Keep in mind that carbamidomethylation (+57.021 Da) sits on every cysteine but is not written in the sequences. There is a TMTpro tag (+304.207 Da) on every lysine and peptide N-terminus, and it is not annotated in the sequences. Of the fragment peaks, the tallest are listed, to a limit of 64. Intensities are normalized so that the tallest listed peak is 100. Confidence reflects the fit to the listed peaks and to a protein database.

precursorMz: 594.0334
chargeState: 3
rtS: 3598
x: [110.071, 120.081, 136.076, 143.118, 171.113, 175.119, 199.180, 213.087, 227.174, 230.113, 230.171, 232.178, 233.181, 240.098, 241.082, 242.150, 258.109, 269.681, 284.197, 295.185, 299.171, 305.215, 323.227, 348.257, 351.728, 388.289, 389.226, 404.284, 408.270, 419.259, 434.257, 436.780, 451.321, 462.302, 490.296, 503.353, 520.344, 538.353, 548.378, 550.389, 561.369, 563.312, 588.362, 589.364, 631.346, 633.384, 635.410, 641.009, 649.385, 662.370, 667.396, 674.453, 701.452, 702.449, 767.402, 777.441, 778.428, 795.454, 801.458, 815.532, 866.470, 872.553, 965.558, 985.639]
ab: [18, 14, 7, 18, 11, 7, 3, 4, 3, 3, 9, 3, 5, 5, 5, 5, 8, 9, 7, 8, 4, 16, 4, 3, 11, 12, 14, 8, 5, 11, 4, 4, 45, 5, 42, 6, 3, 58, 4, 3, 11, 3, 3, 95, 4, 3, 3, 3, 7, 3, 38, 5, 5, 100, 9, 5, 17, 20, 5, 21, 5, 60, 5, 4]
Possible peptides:
1) NAVLLGIQESK, high
Mods: only the fixed ones
Elemental formula: C67[13C]14H140N16[15N]4O23
Explained intensity: 78%
Peptide ends: one end was not made by the enzyme
Order taken from the database: none
Peak assignments:
| m/z | ion |
|---|---|
| 451.32 | y1 |
| 538.35 | y2 |
| 269.68 | y2^2+ |
| 667.40 | y3 |
| 795.45 | y4 |
| 965.56 | y6 |
| 419.26 | b1 |
| 490.30 | b2 |
| 589.36 | b3 |
| 702.45 | b4 |
| 815.53 | b5 |
| 872.55 | b6 |
| 985.64 | b7 |
| 520.34 | y2-18 |
| 649.39 | y3-18 |
| 777.44 | y4-18 |
| 778.43 | y4-17 |
| 389.23 | y4-18^2+ |
| 462.30 | a2 |
| 561.37 | a3 |
| 674.45 | a4 |
| 588.36 | precursor-17^3+ |
| 143.12 | internal AV-28 |
| 171.11 | internal AV |
| 199.18 | internal LL-28 |
| 227.17 | internal LL |
| 230.11 | internal QE-28 |
| 240.10 | internal QE-18 |
| 242.15 | internal IQ |
| 258.11 | internal QE |
| 284.20 | internal AVL |
| 299.17 | internal GIQ |
| 305.22 | intact tag |

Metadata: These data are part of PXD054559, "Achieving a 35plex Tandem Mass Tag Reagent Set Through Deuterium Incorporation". Taxonomy: Homo sapiens. Conditions of this sample: material: cells. The proteins had been digested by trypsin. Precursors were fragmented using HCD.